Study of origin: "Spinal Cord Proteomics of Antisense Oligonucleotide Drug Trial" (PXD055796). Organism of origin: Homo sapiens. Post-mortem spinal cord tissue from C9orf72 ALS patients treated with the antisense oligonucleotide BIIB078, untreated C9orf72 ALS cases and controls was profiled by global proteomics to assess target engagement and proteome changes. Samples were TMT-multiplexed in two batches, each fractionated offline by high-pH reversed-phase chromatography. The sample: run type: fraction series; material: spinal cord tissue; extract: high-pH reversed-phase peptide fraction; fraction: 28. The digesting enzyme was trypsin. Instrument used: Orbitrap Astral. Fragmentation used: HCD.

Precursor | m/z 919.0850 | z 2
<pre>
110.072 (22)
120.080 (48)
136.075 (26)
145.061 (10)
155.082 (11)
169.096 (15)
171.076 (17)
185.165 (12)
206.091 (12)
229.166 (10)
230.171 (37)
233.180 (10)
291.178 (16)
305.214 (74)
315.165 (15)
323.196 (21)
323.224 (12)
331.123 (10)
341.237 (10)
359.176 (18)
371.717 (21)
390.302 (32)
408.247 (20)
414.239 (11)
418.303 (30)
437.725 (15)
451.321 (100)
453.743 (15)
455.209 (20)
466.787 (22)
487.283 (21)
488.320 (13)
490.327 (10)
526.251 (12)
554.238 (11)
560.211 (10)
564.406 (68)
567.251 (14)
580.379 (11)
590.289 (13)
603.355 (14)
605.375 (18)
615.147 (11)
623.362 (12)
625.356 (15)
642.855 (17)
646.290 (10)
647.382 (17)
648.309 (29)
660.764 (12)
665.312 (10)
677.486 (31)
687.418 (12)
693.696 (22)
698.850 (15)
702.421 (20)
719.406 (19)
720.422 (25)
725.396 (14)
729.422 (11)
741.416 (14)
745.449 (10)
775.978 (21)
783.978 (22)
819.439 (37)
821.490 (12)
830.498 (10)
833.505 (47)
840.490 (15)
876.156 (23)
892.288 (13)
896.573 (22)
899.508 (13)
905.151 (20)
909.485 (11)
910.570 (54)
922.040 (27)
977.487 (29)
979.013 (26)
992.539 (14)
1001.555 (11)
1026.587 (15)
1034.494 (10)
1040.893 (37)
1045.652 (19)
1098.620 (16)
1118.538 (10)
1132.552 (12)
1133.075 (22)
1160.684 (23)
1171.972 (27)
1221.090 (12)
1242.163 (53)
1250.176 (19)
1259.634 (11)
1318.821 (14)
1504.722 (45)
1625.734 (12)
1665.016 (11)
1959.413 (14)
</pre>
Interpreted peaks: 451.321 is y1 +K(tmtpro); 564.406 is y2 +I; 677.486 is y3 +I; 1318.821 is y9; 418.303 is b1 +(tmtpro)-I; 720.422 is b4 +TNS; 833.505 is b5 +L; 1045.652 is b7 +VL; 1160.684 is b8 +D; 702.421 is b4-H2O; 390.302 is a1; 910.570 is precursor-NH3^2; 315.165 is int NSL; 305.214 is whole tag
Match: (tmtpro)-ITNSLVLDIIK(tmtpro), probability 99%
Calculated mass: 1836.1581 Da
Matched intensity: 27%
Bond coverage: 8 of 10
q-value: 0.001
Precursor neutral mass: 1836.155 Da